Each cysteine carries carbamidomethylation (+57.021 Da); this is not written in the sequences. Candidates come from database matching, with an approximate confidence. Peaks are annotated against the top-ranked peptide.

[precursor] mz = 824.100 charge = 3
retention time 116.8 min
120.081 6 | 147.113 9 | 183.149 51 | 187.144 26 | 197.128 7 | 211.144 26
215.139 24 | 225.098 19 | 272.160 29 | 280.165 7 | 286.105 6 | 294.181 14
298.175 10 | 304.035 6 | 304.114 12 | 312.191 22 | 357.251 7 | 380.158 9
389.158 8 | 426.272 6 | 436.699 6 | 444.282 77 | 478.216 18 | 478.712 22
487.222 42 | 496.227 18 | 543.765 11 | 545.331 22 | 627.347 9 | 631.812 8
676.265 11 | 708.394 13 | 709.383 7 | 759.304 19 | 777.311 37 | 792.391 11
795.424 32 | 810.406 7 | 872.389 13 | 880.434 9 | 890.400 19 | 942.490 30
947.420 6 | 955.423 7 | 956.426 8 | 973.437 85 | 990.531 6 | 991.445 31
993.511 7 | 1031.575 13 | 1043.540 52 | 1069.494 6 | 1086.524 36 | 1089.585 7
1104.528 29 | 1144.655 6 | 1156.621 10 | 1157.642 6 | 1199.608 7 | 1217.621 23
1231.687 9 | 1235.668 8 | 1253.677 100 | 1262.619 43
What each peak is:
y(11)+ 1253.677
b(9)-H2O+ 973.437
y(4)+ 444.282
y(9)+ 1043.540
internal-LP-CO 183.149
b(9)-H2O++ 487.222
b(7)+ 777.311
b(10)-H2O+ 1086.524
y(7)+ 795.424
b(9)+ 991.445
y(8)+ 942.490
b(10)+ 1104.528
internal-TL-CO 187.144
internal-LP 211.144
internal-TL 215.139
b(11)+ 1217.621
internal-PIT 312.191
y(5)+ 545.331
b(7)-H2O+ 759.304
b(8)+ 890.400
b(2)+ 225.098
b(9)++ 496.227
internal-PIT-H2O 294.181
y(6)+ 708.394
b(8)-H2O+ 872.389
b(6)+ 676.265
b(10)-H2O++ 543.765
internal-PSL 298.175
y(10)+ 1156.621
y(11)++ 627.347
b(7)-H2O++ 380.158
y(1)+ 147.113
b(7)++ 389.158
y(11)-H2O+ 1235.668
b(11)-H2O+ 1199.608
internal-PSL-H2O 280.165
internal-TL-H2O 197.128
y(4)-H2O+ 426.272
imm(F) 120.081
b(8)-H2O++ 436.699
Best hit: SHSYSNTLTLLPITFSYTPSLK [0.99]
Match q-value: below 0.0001 | Observed mass: 2469.278 Da | Order taken from the database: S1-H2, S3-N6, P19-L21

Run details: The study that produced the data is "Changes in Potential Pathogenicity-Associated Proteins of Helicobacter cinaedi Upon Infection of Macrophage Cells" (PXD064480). The sample was sourced from Helicobacter cinaedi CCUG 18818 = ATCC BAA-847. The proteins were cleaved with trypsin. MS/MS acquired on Q Exactive HF.